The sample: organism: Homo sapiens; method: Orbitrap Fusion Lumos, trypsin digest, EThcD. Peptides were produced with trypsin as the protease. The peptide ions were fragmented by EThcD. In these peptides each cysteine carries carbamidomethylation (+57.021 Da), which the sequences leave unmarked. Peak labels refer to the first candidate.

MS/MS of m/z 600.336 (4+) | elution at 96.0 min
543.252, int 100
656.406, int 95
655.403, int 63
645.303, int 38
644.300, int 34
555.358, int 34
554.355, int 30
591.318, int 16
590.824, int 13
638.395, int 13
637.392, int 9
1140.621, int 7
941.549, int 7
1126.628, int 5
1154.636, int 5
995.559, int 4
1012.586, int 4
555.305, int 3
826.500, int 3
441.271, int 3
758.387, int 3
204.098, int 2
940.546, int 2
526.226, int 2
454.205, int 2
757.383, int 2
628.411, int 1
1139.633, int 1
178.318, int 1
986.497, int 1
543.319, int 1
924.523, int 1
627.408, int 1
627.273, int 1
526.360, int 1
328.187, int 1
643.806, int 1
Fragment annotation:
1126.628,b20++
Suggested sequence: LAGHFDKITNVQVIMEVDKLK
Confidence in the match: tentative, 60%
Measured neutral mass: 2397.315 Da